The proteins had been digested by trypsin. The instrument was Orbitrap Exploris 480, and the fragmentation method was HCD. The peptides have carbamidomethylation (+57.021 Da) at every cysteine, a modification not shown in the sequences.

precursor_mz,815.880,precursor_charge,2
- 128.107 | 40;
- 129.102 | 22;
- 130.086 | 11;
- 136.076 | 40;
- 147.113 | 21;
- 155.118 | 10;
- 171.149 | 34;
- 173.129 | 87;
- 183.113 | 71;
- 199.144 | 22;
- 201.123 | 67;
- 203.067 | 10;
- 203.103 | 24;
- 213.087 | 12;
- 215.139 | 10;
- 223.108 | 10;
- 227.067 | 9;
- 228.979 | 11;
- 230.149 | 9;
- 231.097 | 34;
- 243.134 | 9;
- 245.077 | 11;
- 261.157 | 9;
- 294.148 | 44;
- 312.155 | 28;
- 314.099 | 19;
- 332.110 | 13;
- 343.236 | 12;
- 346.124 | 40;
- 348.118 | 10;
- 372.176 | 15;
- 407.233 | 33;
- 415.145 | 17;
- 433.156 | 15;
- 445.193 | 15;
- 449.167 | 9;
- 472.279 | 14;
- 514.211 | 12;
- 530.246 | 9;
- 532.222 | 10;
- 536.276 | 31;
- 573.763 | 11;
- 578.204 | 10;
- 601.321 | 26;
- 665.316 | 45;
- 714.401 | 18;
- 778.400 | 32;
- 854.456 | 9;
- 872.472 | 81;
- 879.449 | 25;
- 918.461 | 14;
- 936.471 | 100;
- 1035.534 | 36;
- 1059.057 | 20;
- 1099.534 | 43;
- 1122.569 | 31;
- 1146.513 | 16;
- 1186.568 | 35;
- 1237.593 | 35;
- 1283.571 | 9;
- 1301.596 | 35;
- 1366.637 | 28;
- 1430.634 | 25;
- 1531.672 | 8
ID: VTEDSYGTIQ[+0.9840]ELM[+15.9949]K, probability 0.99
Bonds covered: 13 of 13
Observed mass: 1629.745 Da
Labelled peaks:
  129.102 y(1)-18
  130.086 y(1)-17
  136.076 Y immonium
  147.113 y(1)
  173.129 a(2)
  183.113 b(2)-18
  201.123 b(2)
  203.067 int. DS
  203.103 int. TE-28
  213.087 int. TE-18
  215.139 int. TI
  227.067 int. ED-18
  230.149 y(2)-64
  231.097 int. TE
  243.134 int. IQ[+0.9840]
  245.077 int. ED
  294.148 y(2)
  312.155 b(3)-18
  314.099 int. EDS-18
  332.110 int. EDS
  343.236 y(3)-64
  346.124 int. TED
  372.176 int. IQ[+0.9840]E
  407.233 y(3)
  433.156 int. TEDS
  445.193 b(4)
  472.279 y(4)-64
  514.211 b(5)-18
  532.222 b(5)
  536.276 y(4)
  601.321 y(5)-64
  665.316 y(5)
  714.401 y(6)-64
  778.400 y(6)
  872.472 y(8)-64
  879.449 y(7)
  918.461 y(8)-18
  936.471 y(8)
  1035.534 y(9)-64
  1099.534 y(9)
  1122.569 y(10)-64
  1186.568 y(10)
  1237.593 y(11)-64
  1283.571 y(11)-18
  1301.596 y(11)
  1366.637 y(12)-64
  1430.634 y(12)
  1531.672 y(13)